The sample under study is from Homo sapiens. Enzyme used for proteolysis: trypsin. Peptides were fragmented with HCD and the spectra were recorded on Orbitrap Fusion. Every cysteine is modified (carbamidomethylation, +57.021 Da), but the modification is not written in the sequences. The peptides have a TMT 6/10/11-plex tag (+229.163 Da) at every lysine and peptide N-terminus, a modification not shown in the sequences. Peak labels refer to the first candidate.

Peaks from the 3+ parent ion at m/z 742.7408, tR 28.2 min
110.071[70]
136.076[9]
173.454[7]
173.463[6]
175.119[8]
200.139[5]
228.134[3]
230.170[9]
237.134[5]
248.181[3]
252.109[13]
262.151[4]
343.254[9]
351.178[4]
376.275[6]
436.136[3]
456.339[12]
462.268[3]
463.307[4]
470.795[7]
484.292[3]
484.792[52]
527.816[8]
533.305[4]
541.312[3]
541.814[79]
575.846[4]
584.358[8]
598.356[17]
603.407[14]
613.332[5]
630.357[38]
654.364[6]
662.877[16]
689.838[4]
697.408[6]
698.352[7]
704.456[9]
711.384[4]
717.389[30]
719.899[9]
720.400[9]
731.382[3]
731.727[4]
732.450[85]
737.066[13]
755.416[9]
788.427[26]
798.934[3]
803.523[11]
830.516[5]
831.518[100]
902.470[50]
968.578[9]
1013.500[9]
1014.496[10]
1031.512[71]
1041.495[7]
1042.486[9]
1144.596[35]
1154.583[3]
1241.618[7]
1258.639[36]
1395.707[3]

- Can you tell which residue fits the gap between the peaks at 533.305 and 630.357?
  Subtraction gives 97.052, which matches the residue mass of proline (P) (97.053).

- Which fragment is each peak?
  175.119	y1+ +R
262.151	y2+ +S
462.268	y4+ +TV
533.305	y5+ +A
630.357	y6+ +P
717.389	y7+ +S
788.427	y8+ +A
902.470	y9+ +N
1031.512	y10+ +E
1144.596	y11+ +I
1258.639	y12+ +N
1395.707	y13+ +H
698.352	y13++
343.254	b1+ +L
456.339	b2+ +L
603.407	b3+ +F
732.450	b4+ +E
831.518	b5+ +V
968.578	b6+ +H
484.792	b6++
541.814	b7++ +N
598.356	b8++ +I
662.877	b9++ +E
719.899	b10++ +N
755.416	b11++ +A
798.934	b12++ +S
613.332	y6-NH3+
1013.500	y10-H2O+
1241.618	y12-NH3+
689.838	y13-NH3++
654.364	b9-NH3++
711.384	b10-NH3++
704.456	a4+
803.523	a5+
737.066	prec-NH3+++
200.139	int. NI-CO
228.134	int. NI
237.134	int. VH
252.109	int. HN
351.178	int. VHN
110.071	immonium H
230.170	cleaved tag
720.400	b10++ isotope
1014.496	y10-H2O+ isotope

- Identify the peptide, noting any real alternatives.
  LLFEVHNIENASPATVSR (very strong, 99%)